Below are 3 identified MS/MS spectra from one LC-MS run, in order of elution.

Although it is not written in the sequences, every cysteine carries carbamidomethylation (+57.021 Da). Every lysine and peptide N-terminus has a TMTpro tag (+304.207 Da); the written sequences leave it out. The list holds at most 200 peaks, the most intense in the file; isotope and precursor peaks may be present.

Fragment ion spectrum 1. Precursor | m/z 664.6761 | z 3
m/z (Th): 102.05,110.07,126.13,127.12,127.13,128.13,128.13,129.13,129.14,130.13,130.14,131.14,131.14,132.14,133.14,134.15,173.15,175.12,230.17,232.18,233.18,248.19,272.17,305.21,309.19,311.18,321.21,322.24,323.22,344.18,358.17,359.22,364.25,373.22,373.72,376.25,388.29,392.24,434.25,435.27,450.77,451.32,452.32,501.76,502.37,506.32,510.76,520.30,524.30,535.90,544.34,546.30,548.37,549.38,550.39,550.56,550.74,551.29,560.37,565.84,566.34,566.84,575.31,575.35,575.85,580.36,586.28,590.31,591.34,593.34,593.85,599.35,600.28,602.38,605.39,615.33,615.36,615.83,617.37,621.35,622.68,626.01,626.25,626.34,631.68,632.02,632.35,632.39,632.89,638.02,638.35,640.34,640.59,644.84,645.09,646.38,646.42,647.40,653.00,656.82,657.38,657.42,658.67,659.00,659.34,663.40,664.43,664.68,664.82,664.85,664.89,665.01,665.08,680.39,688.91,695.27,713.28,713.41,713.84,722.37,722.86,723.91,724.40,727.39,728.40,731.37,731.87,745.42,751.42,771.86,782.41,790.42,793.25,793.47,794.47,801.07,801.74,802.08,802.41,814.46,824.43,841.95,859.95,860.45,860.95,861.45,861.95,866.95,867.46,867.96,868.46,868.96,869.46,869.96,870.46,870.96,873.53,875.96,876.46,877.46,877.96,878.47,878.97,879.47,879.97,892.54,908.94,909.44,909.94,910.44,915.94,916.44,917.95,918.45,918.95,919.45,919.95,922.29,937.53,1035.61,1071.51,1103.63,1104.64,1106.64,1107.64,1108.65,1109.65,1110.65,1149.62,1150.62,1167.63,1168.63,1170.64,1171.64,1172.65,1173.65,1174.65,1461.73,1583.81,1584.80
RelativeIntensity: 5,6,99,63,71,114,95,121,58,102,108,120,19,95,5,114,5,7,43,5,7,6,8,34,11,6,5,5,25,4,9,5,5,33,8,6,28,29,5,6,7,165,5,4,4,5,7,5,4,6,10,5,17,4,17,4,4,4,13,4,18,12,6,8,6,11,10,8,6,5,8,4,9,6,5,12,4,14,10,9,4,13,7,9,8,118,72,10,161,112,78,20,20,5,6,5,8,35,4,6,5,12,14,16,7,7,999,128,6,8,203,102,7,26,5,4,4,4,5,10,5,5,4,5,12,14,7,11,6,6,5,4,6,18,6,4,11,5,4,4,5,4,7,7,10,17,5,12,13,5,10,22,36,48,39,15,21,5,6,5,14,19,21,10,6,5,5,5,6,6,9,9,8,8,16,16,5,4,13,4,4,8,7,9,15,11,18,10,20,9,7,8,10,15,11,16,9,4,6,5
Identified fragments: 451.32 y1 +K; 566.34 y2 +D; 680.39 y3 +N; 793.47 y4 +L; 892.54 y5 +V; 1149.62 y7 +PC; 575.31 y7++; 392.24 b1 +S; 358.17 b3++ +RS[+79.9663]; 550.74 b6++ +QPC; 600.28 b7++ +V; 656.82 b8++ +L; 713.84 b9++ +N; 617.37 b3-H3PO4; 309.19 b3-H3PO4++; 745.42 b4-H3PO4; 373.22 b4-H3PO4++; 501.76 b6-H3PO4++; 551.29 b7-H3PO4++; 722.37 b10-H3PO4++; 364.25 a1; 632.02 precursor-H3PO4+++; 658.67 precursor-H2O+++; 664.68 precursor+++; 305.21 whole tag; 126.13 reporter ion; 127.12 reporter ion; 127.13 reporter ion; 128.13 reporter ion; 128.13 reporter ion; 129.13 reporter ion; 129.14 reporter ion; 130.13 reporter ion; 130.14 reporter ion; 131.14 reporter ion; 131.14 reporter ion; 132.14 reporter ion; 133.14 reporter ion; 134.15 reporter ion; 373.72 b4-H3PO4++ isotope; 452.32 y1 isotope; 632.35 precursor-H3PO4+++ isotope; 659.00 precursor-H2O+++ isotope; 659.34 precursor-H2O+++ 2nd isotope; 722.86 b10-H3PO4++ isotope; 794.47 y4 isotope; 1150.62 y7 isotope
Possible peptides:
#1 SRS[+79.9663]QPCVLNDK, almost certain
Molecular formula: C68[13C]14H141N20[15N]4O28PS | Monoisotopic mass: 1991.0157 Da | Mass error: -4.6 ppm | Cleavages seen: 8 of 10

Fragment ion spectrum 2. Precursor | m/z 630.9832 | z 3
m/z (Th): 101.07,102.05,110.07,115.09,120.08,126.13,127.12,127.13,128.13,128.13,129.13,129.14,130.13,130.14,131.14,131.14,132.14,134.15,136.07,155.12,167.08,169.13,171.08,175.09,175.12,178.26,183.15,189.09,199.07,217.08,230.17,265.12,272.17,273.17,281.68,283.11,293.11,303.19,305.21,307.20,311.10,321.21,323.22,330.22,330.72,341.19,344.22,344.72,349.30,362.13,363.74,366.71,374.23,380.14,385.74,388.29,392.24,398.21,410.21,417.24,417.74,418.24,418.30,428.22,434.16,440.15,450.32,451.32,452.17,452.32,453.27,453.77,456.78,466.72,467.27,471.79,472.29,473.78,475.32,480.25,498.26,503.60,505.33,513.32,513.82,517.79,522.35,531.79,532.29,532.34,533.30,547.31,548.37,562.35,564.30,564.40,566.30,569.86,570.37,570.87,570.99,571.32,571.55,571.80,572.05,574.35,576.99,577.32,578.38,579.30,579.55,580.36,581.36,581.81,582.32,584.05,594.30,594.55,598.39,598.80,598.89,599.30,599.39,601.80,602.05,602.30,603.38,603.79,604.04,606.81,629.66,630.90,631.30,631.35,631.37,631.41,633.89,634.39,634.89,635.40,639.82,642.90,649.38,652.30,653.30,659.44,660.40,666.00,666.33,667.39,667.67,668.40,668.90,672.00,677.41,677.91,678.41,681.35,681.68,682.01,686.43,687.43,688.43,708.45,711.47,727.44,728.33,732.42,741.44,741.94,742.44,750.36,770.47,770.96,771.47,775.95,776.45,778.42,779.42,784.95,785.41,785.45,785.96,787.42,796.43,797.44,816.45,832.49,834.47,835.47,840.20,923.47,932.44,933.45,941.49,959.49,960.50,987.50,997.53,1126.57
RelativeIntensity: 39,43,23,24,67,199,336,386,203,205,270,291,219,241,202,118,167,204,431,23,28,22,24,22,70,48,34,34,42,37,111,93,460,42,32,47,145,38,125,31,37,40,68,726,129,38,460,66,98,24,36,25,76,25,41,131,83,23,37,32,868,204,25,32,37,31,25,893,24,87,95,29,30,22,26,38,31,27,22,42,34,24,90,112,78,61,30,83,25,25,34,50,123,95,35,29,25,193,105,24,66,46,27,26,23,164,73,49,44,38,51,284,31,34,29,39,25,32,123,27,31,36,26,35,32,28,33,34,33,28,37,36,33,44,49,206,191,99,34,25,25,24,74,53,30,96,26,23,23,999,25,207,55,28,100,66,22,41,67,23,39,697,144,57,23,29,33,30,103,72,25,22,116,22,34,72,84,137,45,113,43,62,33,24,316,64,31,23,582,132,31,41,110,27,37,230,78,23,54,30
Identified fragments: 451.32 y1 +K; 580.36 y2 +E; 667.39 y3 +S; 796.43 y4 +E; 959.49 y5 +Y; 480.25 y5++; 392.24 b1 +S; 505.33 b2 +L; 785.41 b4 +S[+79.9663]L; 932.44 b5 +M[+15.9949]; 562.35 y2-H2O; 281.68 y2-H2O++; 649.38 y3-H2O; 778.42 y4-H2O; 941.49 y5-H2O; 574.35 b3-H3PO4; 687.43 b4-H3PO4; 834.47 b5-H3PO4; 997.53 b6-H3PO4; 1126.57 b7-H3PO4; 189.09 int. ES-CO; 199.07 int. ES-H2O; 217.08 int. ES; 265.12 int. YE-CO; 283.11 int. M[+15.9949]Y-CO; 293.11 int. YE; 311.10 int. M[+15.9949]Y; 362.13 int. YES-H2O; 380.14 int. YES; 440.15 int. M[+15.9949]YE; 102.05 imm. E; 136.07 imm. Y; 305.21 whole tag; 126.13 reporter ion; 127.12 reporter ion; 127.13 reporter ion; 128.13 reporter ion; 128.13 reporter ion; 129.13 reporter ion; 129.14 reporter ion; 130.13 reporter ion; 130.14 reporter ion; 131.14 reporter ion; 131.14 reporter ion; 132.14 reporter ion; 134.15 reporter ion; 452.32 y1 isotope; 581.36 y2 isotope; 668.40 y3 isotope; 688.43 b4-H3PO4 isotope; 779.42 y4-H2O isotope; 797.44 y4 isotope; 835.47 b5-H3PO4 isotope; 933.45 b5 isotope; 960.50 y5 isotope
Possible peptides:
#1 SLS[+79.9663]LM[+15.9949]YESEK, almost certain
Molecular formula: C67[13C]14H134N13[15N]4O29PS | Monoisotopic mass: 1889.9343 Da | Mass error: -3.4 ppm | Cleavages seen: 8 of 9

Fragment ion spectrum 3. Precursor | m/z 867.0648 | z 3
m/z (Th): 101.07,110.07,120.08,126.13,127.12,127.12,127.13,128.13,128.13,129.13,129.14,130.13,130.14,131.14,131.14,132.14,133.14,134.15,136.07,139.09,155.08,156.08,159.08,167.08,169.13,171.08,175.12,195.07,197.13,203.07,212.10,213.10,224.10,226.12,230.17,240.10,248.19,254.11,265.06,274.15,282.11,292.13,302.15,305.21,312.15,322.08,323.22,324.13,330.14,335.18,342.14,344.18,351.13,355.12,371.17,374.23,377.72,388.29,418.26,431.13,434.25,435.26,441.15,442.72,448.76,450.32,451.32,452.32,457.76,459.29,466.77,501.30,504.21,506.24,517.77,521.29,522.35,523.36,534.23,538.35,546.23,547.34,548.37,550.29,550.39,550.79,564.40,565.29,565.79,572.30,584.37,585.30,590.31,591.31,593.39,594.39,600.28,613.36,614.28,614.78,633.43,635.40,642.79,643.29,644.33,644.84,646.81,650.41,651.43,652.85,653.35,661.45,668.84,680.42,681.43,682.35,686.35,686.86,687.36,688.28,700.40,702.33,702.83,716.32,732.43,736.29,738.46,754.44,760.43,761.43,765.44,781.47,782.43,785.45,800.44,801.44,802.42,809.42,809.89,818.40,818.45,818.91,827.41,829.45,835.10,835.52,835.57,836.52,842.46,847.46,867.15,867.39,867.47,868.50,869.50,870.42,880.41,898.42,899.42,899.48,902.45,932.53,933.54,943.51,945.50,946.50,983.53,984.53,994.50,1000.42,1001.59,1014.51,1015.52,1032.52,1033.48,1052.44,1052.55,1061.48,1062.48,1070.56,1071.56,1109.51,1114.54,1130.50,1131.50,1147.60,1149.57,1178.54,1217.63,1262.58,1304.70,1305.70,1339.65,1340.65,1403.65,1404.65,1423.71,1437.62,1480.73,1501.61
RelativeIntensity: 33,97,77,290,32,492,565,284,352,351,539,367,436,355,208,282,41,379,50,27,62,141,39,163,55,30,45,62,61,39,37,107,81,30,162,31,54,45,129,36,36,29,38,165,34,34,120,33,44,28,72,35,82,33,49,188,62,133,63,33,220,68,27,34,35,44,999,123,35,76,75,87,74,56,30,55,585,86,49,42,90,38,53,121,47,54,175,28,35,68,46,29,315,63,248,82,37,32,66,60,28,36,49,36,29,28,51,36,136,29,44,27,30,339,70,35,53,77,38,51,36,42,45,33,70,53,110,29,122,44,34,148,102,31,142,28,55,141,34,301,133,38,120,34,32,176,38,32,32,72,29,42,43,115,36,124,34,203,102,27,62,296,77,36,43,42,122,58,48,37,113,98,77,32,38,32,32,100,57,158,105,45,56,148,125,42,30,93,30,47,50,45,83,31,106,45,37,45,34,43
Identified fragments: 451.32 y1 +K; 522.35 y2 +A; 593.39 y3 +A; 680.42 y4 +S; 781.47 y5 +T; 983.53 y7 +DS; 1070.56 y8 +S; 1217.63 y9 +F; 686.35 y11++ +PG; 434.25 b1 +E; 521.29 b2 +S; 688.28 b3 +S[+79.9663]; 898.42 b5 +PL; 1061.48 b6 +Y; 1052.55 y8-H2O; 590.31 b3-H3PO4; 800.44 b5-H3PO4; 880.41 b5-H2O; 1130.50 b7-H3PO4; 870.42 a5; 292.13 int. GFS; 302.15 int. PGF; 322.08 int. S[+79.9663]PG; 504.21 int. PGFSD; 120.08 imm. F; 136.07 imm. Y; 305.21 whole tag; 126.13 reporter ion; 127.12 reporter ion; 127.12 reporter ion; 127.13 reporter ion; 128.13 reporter ion; 128.13 reporter ion; 129.13 reporter ion; 129.14 reporter ion; 130.13 reporter ion; 130.14 reporter ion; 131.14 reporter ion; 131.14 reporter ion; 132.14 reporter ion; 133.14 reporter ion; 134.15 reporter ion; 435.26 b1 isotope; 452.32 y1 isotope; 523.36 y2 isotope; 591.31 b3-H3PO4 isotope; 594.39 y3 isotope; 681.43 y4 isotope; 686.86 y11++ isotope; 687.36 y11++ 2nd isotope; 801.44 b5-H3PO4 isotope; 899.42 b5 isotope; 984.53 y7 isotope; 1062.48 b6 isotope; 1071.56 y8 isotope; 1131.50 b7-H3PO4 isotope
Possible peptides:
#1 ESS[+79.9663]PLYS[+79.9663]PGFSDSTSAAK, almost certain
Molecular formula: C95[13C]14H171N21[15N]4O43P2 | Monoisotopic mass: 2598.1789 Da | Mass error: -2.4 ppm | Cleavages seen: 14 of 17

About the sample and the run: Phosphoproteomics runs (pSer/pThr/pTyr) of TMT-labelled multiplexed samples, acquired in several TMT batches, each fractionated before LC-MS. Recorded for this sample: fraction: 6. Digestion protease: trypsin. These are HCD spectra.